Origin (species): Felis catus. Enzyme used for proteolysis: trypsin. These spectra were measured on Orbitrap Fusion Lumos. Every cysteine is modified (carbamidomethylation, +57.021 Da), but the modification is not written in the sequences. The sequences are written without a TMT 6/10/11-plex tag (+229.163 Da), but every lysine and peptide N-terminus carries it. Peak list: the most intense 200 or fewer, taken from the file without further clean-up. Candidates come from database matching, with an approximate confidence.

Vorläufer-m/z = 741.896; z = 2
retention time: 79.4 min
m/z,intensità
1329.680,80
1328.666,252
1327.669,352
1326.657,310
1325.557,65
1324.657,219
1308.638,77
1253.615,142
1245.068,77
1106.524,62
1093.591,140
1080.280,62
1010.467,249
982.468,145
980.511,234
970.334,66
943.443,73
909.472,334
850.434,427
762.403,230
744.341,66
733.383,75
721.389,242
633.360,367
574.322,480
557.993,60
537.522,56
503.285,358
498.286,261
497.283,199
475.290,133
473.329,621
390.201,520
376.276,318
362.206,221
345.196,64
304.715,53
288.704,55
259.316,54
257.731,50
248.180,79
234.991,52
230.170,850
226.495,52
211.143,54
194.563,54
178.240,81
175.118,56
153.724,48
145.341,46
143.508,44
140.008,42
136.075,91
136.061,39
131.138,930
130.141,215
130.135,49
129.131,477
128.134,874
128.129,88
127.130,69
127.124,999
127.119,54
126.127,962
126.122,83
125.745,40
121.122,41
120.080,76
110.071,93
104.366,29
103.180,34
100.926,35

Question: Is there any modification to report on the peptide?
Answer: No, none.

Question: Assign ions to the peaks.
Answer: 376.276 y1 +K; 473.329 y2 +P; 633.360 y3 +C; 762.403 y4 +E; 909.472 y5 +F; 980.511 y6 +A; 1093.591 y7 +L; 390.201 b1 +C; 503.285 b2 +L; 574.322 b3 +A; 721.389 b4 +F; 850.434 b5 +E; 1010.467 b6 +C; 362.206 a1; 475.290 a2; 982.468 a6; 733.383 parent-17(2+); 120.080 imm F; 230.170 intact tag; 126.122 reporter; 126.127 reporter; 127.119 reporter; 127.124 reporter; 127.130 reporter; 128.129 reporter; 128.134 reporter; 129.131 reporter; 130.135 reporter; 130.141 reporter; 131.138 reporter

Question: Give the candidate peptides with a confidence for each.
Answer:
#1 CLAFECPK (prob. 99%)

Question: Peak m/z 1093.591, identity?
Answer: mz=1093.591; ion=y7; description=the last 7 residues (LAFECPK), charge 1+

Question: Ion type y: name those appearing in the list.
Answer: y1, y2, y3, y4, y5, y6 and y7.

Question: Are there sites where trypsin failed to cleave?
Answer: It has none.

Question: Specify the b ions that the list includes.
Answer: b1, b2, b3, b4, b5 and b6.